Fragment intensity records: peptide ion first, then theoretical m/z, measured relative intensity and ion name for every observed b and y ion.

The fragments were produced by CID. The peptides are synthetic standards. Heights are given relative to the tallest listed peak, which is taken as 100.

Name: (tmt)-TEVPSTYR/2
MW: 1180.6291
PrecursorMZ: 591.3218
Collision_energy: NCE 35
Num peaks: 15
175.119 11 y1
331.218 17 b1
338.182 5 y2
426.217 2 y7^2
439.230 5 y3
460.260 67 b2
526.262 6 y4
559.329 100 b3
623.315 51 y5
656.382 4 b4
722.383 63 y6
743.414 15 b5
844.461 33 b6
851.426 26 y7
1007.525 24 b7

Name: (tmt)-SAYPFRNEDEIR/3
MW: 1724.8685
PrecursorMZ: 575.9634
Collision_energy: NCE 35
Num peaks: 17
175.119 3 y1
288.203 31 y2
388.239 2 b2
417.246 12 y3
476.266 2 b6^2
532.273 3 y4
533.288 2 b7^2
539.767 1 y8^2
551.303 9 b3
597.809 5 b8^2
655.322 32 b9^2
661.315 1 y5
705.344 6 y11^2
719.844 100 b10^2
775.358 4 y6
776.386 12 b11^2
795.424 1 b5

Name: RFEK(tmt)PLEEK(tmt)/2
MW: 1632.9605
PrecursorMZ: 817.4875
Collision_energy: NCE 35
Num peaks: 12
376.276 100 y1
433.219 1 b3
500.811 8 b6^2
629.853 3 b8^2
665.903 1 y7^2
739.437 10 y8^2
747.445 55 y4
790.477 6 b4
844.498 2 y5
887.530 66 b5
1258.699 54 b8
1477.867 21 y8

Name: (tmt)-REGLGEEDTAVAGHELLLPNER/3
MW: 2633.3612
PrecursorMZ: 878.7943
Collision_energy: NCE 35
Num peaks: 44
386.271 4 b1
436.245 8 b6^2
500.767 4 b7^2
515.314 65 b2
558.280 62 b8^2
560.809 8 y9^2
572.335 8 b3
589.320 8 y10^2
608.804 15 b9^2
624.838 8 y11^2
628.341 58 y5
644.323 54 b10^2
674.373 8 y12^2
685.419 8 b4
693.857 58 b11^2
729.375 50 b12^2
741.425 54 y6
742.441 19 b5
757.886 35 b13^2
760.415 23 y14^2
817.928 12 y15^2
826.416 38 b14^2
854.509 73 y7
882.450 4 y16^2
890.937 62 b15^2
946.971 4 y17^2
947.479 77 b16^2
983.552 54 y8
1000.526 8 b7
1004.021 100 b17^2
1060.535 85 y20^2
1109.089 4 b19^2
1115.553 35 b8
1120.611 19 y9
1177.632 46 y10
1216.601 4 b9
1230.632 19 b21^2
1248.670 31 y11
1287.638 8 b10
1347.738 8 y12
1386.706 15 b11
1457.743 12 b12
1514.765 19 b13
1519.823 12 y14